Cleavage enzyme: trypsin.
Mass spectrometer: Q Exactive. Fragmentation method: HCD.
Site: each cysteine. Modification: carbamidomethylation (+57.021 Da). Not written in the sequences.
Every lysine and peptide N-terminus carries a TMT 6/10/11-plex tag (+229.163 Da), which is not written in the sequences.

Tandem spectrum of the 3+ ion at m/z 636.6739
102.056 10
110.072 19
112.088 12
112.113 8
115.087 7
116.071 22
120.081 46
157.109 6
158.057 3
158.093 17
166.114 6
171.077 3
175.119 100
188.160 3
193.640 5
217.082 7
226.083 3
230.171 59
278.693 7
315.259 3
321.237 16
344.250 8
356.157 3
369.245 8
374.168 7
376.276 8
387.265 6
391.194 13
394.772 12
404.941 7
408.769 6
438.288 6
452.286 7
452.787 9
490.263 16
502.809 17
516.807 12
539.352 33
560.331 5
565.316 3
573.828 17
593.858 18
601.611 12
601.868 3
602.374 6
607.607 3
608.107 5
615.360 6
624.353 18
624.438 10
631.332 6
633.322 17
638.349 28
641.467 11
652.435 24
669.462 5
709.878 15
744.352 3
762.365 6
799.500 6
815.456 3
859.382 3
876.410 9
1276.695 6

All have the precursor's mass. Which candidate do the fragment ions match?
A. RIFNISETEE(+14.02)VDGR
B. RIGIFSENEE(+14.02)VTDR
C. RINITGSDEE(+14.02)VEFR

Answer: B
Per candidate, the matched b and y ions number 2 for A, 15 for B and 2 for C.

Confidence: 0.90
Labelled peaks: 102.056 (immonium E); 112.088 (immonium R-NH3); 120.081 (immonium F); 157.109 (y1-H2O); 158.093 (y1-NH3); 175.119 (y1); 193.640 (b1 2+); 217.082 (internal SE); 230.171 (tag ion); 278.693 (b3 2+); 374.168 (y3-NH3); 391.194 (y3); 408.769 (b5 2+); 452.286 (b6 2+); 490.263 (y4); 516.807 (b7 2+); 539.352 (b3-NH3); 565.316 (b8-NH3 2+); 573.828 (b8 2+); 633.322 (y5); 638.349 (b9 2+); 641.467 (a4); 652.435 (b4-NH3); 669.462 (b4); 709.878 (b10 2+); 744.352 (y6-H2O); 762.365 (y6); 799.500 (b5-NH3); 859.382 (y7-NH3); 876.410 (y7)